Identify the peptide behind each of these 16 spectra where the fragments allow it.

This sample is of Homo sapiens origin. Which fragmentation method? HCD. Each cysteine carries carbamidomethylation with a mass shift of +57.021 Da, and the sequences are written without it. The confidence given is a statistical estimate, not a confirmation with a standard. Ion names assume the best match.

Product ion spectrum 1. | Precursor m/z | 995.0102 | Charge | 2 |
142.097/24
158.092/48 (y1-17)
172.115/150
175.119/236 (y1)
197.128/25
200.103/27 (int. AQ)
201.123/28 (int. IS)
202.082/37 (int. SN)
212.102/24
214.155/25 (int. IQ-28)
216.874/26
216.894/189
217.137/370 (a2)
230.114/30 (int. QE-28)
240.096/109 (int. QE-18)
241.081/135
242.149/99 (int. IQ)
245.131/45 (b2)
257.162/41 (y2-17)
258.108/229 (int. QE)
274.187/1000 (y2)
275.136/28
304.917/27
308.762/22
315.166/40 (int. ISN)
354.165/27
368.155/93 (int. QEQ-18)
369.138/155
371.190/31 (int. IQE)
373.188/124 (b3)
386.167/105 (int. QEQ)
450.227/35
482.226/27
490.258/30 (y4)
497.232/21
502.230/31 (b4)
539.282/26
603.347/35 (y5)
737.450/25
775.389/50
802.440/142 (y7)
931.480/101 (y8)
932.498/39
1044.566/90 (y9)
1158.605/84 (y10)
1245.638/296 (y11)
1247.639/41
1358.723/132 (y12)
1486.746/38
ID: MIQEQISNLEAQITDVR via the M+1 peak - strong
Modifications: none; Calculated monoisotopic mass: 1987.0044 Da; Explained intensity: 76%; Bonds covered: 13 of 16

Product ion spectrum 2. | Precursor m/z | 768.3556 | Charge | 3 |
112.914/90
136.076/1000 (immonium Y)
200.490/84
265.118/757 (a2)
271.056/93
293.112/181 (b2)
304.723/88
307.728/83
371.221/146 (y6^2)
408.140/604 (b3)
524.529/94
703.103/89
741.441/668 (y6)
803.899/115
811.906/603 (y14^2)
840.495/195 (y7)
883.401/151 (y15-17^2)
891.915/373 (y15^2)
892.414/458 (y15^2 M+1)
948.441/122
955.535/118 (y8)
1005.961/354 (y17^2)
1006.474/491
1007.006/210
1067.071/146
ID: YEDICPSTHNMDVPNIKRN - strong
Modifications: only the fixed ones; Calculated monoisotopic mass: 2302.0471 Da; Explained intensity: 77%; Bonds covered: 7 of 18

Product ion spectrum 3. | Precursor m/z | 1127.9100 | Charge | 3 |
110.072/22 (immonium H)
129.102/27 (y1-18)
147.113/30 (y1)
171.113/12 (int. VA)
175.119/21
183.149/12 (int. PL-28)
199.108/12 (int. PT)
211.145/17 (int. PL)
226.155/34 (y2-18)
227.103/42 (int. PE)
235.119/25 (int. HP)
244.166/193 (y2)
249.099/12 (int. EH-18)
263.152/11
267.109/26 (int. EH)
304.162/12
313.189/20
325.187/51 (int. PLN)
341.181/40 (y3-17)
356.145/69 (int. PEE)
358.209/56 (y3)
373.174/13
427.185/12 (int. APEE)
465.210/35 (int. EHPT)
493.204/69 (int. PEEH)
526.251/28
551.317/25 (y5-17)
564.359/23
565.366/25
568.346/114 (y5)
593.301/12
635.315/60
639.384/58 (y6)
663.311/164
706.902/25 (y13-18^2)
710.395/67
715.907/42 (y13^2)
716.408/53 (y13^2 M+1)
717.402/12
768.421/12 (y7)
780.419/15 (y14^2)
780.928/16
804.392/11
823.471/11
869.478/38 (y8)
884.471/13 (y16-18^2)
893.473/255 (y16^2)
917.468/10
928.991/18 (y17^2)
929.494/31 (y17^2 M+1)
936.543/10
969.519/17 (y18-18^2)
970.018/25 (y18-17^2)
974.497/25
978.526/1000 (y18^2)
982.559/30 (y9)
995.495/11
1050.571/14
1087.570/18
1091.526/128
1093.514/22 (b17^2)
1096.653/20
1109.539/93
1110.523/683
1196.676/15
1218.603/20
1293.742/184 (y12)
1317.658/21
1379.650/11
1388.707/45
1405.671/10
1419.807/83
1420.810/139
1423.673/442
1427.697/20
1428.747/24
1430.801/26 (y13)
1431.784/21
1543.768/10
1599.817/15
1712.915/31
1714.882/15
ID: [Acetyl]-WHHTFYNELRVAPEEHPTLLTEAPLNPK - very strong
Modifications: acetylation on the N-terminus; Calculated monoisotopic mass: 3380.6942 Da; Explained intensity: 53%; Bonds covered: 15 of 27

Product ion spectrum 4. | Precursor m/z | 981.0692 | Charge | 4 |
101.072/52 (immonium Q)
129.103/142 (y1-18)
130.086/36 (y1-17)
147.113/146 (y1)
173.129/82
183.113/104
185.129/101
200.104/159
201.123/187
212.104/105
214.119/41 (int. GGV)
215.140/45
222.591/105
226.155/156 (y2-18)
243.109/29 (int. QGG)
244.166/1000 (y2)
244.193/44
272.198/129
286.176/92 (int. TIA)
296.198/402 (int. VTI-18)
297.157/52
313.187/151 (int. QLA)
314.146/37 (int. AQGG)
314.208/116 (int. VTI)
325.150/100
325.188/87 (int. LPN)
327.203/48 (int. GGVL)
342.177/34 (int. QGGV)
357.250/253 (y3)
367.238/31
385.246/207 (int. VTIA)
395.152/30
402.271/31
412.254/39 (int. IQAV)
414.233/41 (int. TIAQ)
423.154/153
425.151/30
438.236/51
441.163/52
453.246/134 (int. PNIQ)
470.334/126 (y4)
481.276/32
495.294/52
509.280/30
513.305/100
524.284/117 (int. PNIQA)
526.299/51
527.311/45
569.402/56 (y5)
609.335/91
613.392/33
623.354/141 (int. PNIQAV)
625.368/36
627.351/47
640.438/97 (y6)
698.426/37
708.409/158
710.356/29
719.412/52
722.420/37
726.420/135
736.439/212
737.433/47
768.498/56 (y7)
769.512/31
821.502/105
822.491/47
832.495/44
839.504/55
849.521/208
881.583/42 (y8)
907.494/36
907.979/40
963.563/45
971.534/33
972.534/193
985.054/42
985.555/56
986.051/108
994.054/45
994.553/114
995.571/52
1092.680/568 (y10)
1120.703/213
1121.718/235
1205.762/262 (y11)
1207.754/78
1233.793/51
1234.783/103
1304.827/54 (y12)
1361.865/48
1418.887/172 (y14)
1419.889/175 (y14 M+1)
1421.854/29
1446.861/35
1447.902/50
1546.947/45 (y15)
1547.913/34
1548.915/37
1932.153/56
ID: [Acetyl]-LQLAIRNDEELNKLLGKVTIAQGGVLPNIQAVLLPK - strong
Modifications: acetylation on the N-terminus; Calculated monoisotopic mass: 3920.2827 Da; Explained intensity: 51%; Bonds covered: 13 of 35

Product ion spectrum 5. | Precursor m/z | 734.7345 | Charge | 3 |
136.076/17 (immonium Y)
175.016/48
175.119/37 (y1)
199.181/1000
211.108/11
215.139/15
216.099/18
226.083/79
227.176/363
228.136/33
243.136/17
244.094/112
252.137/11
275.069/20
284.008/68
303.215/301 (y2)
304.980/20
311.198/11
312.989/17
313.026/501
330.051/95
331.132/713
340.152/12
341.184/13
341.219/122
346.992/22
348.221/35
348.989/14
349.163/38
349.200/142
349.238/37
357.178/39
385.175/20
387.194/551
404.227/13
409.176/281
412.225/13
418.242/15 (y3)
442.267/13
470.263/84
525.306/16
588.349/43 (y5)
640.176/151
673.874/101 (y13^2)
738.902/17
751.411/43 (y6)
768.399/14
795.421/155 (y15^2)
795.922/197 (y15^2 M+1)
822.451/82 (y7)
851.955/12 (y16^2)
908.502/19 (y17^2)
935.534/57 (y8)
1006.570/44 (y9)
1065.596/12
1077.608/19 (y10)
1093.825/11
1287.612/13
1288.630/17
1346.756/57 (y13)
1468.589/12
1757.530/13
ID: VMRIINEPTAAAIAYGLDKR - strong
Modifications: none; Calculated monoisotopic mass: 2201.1991 Da; Explained intensity: 20%; Bonds covered: 13 of 19

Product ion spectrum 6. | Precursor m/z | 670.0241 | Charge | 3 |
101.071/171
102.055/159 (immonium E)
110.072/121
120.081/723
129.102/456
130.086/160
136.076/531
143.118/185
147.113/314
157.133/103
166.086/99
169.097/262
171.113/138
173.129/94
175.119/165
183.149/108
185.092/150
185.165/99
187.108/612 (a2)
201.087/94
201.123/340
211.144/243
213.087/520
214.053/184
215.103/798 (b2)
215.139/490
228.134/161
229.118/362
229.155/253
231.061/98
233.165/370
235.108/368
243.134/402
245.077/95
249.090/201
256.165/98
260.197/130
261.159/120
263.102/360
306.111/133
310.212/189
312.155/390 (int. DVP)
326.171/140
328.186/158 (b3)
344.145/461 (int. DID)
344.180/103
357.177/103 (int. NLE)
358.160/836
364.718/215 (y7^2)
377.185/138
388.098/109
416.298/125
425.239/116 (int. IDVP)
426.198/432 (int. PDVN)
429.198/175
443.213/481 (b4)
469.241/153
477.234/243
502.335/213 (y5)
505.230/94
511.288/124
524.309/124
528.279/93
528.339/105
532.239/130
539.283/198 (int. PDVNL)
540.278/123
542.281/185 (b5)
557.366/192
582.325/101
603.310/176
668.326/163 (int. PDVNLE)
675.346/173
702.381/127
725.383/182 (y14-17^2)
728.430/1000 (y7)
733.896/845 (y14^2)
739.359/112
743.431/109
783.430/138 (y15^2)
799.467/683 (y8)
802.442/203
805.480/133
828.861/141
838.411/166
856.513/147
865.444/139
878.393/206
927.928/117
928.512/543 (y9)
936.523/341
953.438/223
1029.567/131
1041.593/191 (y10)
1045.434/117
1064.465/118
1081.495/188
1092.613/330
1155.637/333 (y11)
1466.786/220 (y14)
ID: VDIDVPDVNLEAPEGKLKG - very strong
Modifications: none; Calculated monoisotopic mass: 2007.0524 Da; Explained intensity: 36%; Bonds covered: 10 of 18

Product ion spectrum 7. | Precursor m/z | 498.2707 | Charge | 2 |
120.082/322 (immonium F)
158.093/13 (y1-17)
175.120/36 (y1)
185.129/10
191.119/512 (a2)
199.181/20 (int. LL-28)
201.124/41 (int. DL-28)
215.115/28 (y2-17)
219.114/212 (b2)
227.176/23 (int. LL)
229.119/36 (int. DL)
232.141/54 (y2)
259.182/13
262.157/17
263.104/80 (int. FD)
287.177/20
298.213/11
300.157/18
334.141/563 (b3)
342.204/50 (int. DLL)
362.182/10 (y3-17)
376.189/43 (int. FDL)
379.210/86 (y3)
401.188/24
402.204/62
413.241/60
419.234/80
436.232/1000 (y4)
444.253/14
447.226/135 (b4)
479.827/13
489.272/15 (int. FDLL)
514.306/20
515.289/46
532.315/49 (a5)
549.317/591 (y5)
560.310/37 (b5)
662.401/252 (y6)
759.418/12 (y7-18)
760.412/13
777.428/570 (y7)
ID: AFDLLGFGR - very strong
Modifications: none; Calculated monoisotopic mass: 994.5236 Da; Explained intensity: 92%; Bonds covered: 7 of 8

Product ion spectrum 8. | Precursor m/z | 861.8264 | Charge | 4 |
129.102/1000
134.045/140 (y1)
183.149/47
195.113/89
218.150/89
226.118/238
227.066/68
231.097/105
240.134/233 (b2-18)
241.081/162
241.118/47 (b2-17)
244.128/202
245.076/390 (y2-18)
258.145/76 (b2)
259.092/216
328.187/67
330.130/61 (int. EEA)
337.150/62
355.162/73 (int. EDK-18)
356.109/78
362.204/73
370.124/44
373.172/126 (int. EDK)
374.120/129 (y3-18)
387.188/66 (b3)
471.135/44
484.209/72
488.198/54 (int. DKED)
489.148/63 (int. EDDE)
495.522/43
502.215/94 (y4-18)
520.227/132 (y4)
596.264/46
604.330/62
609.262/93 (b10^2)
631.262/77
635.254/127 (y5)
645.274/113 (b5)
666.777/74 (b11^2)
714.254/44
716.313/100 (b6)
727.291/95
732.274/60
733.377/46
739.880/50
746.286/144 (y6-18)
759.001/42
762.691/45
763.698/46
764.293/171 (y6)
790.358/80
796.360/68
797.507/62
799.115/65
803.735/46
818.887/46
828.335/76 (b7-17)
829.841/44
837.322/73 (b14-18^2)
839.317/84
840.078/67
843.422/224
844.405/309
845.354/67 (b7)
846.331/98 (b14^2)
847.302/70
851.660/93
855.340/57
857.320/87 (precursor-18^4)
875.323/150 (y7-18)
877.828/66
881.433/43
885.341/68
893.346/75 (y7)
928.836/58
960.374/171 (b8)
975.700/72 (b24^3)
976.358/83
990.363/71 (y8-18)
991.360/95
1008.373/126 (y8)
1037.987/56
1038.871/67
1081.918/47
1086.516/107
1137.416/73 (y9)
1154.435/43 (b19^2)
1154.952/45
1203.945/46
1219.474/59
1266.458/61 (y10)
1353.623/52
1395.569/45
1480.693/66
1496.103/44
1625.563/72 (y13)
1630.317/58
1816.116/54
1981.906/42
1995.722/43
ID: KEEEEAEDKEDDEDKDEDEEDEEDKEED - very strong
Modifications: none; Calculated monoisotopic mass: 3443.2663 Da; Explained intensity: 39%; Bonds covered: 18 of 27

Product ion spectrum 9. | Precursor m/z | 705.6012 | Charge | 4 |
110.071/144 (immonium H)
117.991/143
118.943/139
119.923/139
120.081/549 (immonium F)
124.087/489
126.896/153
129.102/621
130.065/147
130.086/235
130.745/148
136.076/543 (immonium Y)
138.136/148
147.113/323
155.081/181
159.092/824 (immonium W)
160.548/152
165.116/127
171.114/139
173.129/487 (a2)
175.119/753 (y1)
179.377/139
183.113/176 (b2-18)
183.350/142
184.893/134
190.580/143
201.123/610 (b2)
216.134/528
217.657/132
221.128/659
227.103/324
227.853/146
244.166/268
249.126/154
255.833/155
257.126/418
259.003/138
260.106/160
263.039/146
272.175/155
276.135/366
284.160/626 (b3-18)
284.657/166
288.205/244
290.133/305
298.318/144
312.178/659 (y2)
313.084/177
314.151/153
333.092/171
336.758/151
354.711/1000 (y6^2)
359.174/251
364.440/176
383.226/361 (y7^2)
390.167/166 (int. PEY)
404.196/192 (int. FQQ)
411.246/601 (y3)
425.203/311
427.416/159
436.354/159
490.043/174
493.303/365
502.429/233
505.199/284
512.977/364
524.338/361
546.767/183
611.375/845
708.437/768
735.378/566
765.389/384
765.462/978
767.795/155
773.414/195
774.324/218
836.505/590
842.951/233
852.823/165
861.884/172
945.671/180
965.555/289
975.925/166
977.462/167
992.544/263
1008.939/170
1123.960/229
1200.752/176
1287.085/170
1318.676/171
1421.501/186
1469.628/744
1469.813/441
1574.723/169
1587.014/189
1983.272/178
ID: LSTFQQMWISKPEYDEAGPSIVHR - strong
Modifications: none; Calculated monoisotopic mass: 2818.3748 Da; Explained intensity: 27%; Bonds covered: 6 of 23

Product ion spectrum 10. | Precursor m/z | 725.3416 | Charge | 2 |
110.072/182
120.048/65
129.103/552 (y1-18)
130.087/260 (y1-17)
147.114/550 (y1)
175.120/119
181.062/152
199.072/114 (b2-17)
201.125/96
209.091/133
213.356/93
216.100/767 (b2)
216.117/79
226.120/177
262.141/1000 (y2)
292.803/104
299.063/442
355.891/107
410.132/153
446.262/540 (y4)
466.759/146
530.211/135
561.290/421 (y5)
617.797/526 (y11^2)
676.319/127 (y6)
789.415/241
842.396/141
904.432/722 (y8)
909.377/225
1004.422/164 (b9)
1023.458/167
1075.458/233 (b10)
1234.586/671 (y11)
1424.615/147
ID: SQSDKDLDDALDK - very strong
Modifications: none; Calculated monoisotopic mass: 1448.6631 Da; Explained intensity: 68%; Bonds covered: 8 of 12

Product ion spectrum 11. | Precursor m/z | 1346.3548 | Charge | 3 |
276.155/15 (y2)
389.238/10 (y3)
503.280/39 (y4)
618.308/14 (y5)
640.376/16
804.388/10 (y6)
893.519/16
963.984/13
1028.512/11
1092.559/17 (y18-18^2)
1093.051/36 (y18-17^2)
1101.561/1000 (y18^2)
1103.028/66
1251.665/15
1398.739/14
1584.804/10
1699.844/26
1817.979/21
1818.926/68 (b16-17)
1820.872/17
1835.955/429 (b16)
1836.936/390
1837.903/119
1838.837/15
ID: LKLLDNWDSVTSTFSKLREQLGPVTQEFWDNLEK - weak

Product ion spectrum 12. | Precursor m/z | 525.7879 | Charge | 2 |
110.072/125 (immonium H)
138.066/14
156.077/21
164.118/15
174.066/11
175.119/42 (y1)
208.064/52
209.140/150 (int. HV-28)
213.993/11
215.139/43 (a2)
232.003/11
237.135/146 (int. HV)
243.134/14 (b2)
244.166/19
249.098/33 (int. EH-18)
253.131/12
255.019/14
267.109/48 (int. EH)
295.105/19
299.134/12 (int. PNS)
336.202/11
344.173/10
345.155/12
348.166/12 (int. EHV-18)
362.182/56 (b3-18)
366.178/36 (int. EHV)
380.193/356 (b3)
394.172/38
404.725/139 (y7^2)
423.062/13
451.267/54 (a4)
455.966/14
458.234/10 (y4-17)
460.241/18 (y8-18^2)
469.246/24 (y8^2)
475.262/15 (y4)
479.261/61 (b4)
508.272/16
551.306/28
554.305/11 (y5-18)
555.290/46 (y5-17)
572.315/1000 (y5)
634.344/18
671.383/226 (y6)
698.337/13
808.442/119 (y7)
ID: LEHVPNSVR - very strong
Modifications: none; Calculated monoisotopic mass: 1049.5618 Da; Explained intensity: 88%; Bonds covered: 6 of 8

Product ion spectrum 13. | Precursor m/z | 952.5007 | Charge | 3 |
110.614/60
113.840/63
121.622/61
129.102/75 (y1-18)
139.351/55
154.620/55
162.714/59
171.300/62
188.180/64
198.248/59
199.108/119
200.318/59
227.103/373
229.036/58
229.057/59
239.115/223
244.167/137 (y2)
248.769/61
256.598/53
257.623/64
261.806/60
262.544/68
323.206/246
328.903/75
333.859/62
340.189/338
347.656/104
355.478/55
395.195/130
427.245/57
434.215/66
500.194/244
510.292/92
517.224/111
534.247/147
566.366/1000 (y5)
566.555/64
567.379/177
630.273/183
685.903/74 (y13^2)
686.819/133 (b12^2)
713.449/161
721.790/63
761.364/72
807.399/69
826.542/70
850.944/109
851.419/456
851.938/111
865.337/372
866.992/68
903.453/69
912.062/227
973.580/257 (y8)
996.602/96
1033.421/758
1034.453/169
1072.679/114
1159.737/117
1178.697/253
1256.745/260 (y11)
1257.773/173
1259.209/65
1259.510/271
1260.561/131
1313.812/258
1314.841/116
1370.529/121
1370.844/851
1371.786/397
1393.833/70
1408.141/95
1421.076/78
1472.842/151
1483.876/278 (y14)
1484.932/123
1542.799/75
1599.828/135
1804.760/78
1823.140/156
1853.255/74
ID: PPPCPRCPAPELLGGPSVFLFPPKPK - weak

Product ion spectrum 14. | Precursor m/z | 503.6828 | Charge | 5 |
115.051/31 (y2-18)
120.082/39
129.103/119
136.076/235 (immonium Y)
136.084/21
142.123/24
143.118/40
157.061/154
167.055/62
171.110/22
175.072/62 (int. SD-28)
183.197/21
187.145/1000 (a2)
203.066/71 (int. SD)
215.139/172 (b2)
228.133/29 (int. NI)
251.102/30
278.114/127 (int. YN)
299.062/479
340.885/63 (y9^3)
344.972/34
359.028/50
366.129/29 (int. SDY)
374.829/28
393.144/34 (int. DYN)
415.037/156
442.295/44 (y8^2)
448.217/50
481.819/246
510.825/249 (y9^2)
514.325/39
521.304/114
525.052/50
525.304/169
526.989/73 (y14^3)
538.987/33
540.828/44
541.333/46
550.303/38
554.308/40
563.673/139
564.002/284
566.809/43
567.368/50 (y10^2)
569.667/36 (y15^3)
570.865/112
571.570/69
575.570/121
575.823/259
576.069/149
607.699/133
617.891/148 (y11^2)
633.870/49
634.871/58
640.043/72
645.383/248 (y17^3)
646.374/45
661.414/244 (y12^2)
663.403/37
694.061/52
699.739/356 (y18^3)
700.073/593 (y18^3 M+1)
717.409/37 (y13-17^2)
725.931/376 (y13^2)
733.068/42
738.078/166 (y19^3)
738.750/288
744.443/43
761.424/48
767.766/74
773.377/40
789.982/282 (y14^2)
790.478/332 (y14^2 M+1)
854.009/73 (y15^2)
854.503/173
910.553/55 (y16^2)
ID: TLSDYNIQKESTLHLVLRLRGG via the M+1 peak - strong
Modifications: none; Calculated monoisotopic mass: 2512.3762 Da; Explained intensity: 54%; Bonds covered: 13 of 21

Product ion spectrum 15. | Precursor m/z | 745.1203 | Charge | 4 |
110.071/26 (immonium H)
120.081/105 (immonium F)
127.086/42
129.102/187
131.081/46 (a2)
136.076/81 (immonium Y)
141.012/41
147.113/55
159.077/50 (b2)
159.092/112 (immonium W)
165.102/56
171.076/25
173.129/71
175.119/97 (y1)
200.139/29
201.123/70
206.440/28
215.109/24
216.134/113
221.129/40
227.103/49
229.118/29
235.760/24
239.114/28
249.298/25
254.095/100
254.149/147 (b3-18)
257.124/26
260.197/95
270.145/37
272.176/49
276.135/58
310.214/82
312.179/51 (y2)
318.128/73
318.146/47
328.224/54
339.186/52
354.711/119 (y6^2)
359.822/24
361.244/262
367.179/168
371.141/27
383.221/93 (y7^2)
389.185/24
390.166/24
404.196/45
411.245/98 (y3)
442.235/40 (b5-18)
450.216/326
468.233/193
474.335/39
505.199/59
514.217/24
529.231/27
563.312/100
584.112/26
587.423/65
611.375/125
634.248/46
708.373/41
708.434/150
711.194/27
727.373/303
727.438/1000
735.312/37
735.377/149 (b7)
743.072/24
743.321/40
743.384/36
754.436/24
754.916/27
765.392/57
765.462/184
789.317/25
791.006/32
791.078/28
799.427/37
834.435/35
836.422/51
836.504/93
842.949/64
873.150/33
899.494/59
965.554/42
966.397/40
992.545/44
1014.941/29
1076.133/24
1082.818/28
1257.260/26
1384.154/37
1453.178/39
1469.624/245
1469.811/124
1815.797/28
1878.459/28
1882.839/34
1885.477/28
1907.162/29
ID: ASLSTFQQMWISKPEYDEAGPSIVHR - strong
Modifications: none; Calculated monoisotopic mass: 2976.4440 Da; Explained intensity: 16%; Bonds covered: 7 of 25

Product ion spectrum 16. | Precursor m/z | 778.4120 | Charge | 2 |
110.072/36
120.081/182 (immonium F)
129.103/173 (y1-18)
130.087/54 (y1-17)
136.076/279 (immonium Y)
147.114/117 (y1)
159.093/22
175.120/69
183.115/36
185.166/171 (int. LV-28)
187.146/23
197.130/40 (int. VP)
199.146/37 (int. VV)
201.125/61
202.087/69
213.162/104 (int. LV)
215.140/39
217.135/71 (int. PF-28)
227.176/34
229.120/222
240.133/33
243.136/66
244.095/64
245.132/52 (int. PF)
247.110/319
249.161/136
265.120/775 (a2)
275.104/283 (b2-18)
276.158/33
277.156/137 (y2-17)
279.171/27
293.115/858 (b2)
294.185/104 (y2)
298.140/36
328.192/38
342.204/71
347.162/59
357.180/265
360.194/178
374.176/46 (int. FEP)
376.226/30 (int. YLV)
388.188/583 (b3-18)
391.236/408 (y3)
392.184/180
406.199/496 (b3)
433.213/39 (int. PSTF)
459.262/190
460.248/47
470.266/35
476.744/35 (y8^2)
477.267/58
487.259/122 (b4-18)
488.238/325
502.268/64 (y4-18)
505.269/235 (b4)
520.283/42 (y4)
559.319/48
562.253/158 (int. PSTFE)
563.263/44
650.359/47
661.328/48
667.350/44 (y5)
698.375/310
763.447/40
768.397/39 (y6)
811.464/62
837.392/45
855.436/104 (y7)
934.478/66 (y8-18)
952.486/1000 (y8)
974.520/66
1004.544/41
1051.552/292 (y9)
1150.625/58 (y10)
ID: EYLVVPSTFEPFK - very strong
Modifications: none; Calculated monoisotopic mass: 1554.7970 Da; Explained intensity: 67%; Bonds covered: 11 of 12